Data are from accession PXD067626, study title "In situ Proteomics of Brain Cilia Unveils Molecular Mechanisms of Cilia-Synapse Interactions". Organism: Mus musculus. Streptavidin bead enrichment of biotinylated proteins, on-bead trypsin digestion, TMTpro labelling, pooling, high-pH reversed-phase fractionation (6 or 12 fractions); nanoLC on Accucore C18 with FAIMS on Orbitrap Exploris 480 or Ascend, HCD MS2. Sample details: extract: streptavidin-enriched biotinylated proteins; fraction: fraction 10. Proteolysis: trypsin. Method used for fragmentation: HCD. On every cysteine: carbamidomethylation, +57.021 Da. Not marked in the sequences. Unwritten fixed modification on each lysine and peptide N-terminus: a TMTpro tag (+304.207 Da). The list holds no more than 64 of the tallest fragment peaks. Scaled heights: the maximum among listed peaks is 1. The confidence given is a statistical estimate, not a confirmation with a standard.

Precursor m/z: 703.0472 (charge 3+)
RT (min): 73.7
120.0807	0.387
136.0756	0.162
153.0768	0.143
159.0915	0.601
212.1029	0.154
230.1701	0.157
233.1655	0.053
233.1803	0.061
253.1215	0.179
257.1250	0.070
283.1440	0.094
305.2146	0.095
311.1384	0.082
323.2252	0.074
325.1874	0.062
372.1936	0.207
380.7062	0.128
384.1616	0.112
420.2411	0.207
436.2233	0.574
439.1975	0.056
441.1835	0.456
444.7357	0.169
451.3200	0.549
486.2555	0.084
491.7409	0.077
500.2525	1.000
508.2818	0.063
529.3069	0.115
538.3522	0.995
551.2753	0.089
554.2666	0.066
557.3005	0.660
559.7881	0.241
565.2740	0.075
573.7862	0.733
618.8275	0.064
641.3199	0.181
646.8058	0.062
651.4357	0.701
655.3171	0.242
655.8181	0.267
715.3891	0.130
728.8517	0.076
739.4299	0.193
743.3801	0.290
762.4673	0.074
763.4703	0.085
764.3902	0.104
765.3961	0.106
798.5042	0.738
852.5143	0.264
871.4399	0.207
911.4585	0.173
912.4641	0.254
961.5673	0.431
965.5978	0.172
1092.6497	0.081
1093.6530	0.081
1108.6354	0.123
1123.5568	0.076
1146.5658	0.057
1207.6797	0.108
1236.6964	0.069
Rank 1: DHWQQFYFLSK
Confidence in the match: 0.99
Other contenders: none
Molecular formula: C89[13C]14H145N19[15N]4O24
Precursor error: +0.7 ppm
Backbone bonds with an ion: 10 of 10
Source protein: F-box only protein 2 (Fbxo2, Q80UW2)
Residues: 112-122
Taxon: Mus musculus
Assignments:
120.0807	0.387 <imm(F)>
136.0756	0.162 <imm(Y)>
153.0768	0.143 <unknown>
159.0915	0.601 <imm(W)>
212.1029	0.154 <unknown>
230.1701	0.157 <unknown>
233.1655	0.053 <unknown>
233.1803	0.061 <unknown>
253.1215	0.179 <unknown>
257.1250	0.070 <internal QQ>
283.1440	0.094 <internal FY-CO>
305.2146	0.095 <whole tag>
311.1384	0.082 <internal FY>
323.2252	0.074 <unknown>
325.1874	0.062 <unknown>
372.1936	0.207 <b_3^2+>
380.7062	0.128 <unknown>
384.1616	0.112 <unknown>
420.2411	0.207 <b_1>
436.2233	0.574 <b_4^2+>
439.1975	0.056 <internal QFY>
441.1835	0.456 <unknown>
444.7357	0.169 <unknown>
451.3200	0.549 <y_1>
486.2555	0.084 <unknown>
491.7409	0.077 <b_5-NH3^2+>
500.2525	1.000 <b_5^2+>
508.2818	0.063 <unknown>
529.3069	0.115 <a_2>
538.3522	0.995 <y_2>
551.2753	0.089 <unknown>
554.2666	0.066 <unknown>
557.3005	0.660 <b_2>
559.7881	0.241 <unknown>
565.2740	0.075 <b_6-NH3^2+>
573.7862	0.733 <b_6^2+>
618.8275	0.064 <unknown>
641.3199	0.181 <unknown>
646.8058	0.062 <b_7-NH3^2+>
651.4357	0.701 <y_3>
655.3171	0.242 <b_7^2+>
655.8181	0.267 <b_7^2+ isotope>
715.3891	0.130 <a_3>
728.8517	0.076 <b_8^2+>
739.4299	0.193 <unknown>
743.3801	0.290 <b_3>
762.4673	0.074 <unknown>
763.4703	0.085 <unknown>
764.3902	0.104 <unknown>
765.3961	0.106 <unknown>
798.5042	0.738 <y_4>
852.5143	0.264 <unknown>
871.4399	0.207 <b_4>
911.4585	0.173 <unknown>
912.4641	0.254 <unknown>
961.5673	0.431 <y_5>
965.5978	0.172 <unknown>
1092.6497	0.081 <unknown>
1093.6530	0.081 <unknown>
1108.6354	0.123 <y_6>
1123.5568	0.076 <unknown>
1146.5658	0.057 <b_6>
1207.6797	0.108 <unknown>
1236.6964	0.069 <y_7>